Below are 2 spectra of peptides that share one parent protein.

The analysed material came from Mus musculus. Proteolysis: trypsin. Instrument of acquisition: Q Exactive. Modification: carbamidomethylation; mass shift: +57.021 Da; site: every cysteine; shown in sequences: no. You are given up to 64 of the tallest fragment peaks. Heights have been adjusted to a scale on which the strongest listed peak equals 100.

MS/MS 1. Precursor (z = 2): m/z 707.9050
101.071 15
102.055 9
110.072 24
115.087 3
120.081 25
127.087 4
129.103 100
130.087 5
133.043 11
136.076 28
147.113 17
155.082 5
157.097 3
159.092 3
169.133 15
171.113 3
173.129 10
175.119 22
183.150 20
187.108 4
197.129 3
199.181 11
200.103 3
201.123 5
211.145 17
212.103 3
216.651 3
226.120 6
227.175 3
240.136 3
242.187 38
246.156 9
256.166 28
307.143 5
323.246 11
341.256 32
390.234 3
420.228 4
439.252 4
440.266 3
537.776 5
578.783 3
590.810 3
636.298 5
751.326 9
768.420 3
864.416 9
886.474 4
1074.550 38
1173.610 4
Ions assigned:
- y1, 147.11
- y2, 307.14
- y3, 420.23
- y5, 636.30
- y6, 751.33
- y7, 864.42
- y9, 1074.55
- y9++, 537.78
- y10, 1173.61
- b2, 242.19
- b3, 341.26
- y1-H2O, 129.10
- y1-NH3, 130.09
- b3-H2O, 323.25
- int. PIID, 439.25
- imm E, 102.06
- imm C(cam), 133.04
Best hit: LKVPIIDSELCK (secure, 99%)

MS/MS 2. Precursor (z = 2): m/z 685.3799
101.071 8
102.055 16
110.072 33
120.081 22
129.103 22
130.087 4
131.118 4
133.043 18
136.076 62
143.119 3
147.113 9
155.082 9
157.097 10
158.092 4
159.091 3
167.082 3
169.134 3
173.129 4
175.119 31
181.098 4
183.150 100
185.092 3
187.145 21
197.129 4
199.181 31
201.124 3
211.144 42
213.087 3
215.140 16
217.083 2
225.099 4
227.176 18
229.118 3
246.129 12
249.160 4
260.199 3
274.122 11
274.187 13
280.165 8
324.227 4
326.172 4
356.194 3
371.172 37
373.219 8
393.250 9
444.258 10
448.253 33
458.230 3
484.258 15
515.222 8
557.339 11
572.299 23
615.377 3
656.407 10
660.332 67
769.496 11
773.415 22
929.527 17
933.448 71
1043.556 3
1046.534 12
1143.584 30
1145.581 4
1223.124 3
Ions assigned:
- y1, 175.12
- y2, 274.19
- y4, 448.25
- y6, 660.33
- y7, 773.42
- y8, 933.45
- y9, 1046.53
- y10, 1143.58
- y10++, 572.30
- b2, 227.18
- b3, 324.23
- y1-NH3, 158.09
- a2, 199.18
- int. LPD, 326.17
- int. PIC, 371.17
- int. LPIC, 484.26
- imm C(cam), 133.04
Best hit: ILPICLPDSSVR (secure, 99%)

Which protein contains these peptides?
Brain-specific serine protease 4 (Prss22, Q9ER10).

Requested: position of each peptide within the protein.
ILPICLPDSSVR (157-168), LKVPIIDSELCK (198-209).

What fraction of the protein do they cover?
Coverage 8% (24/307 residues).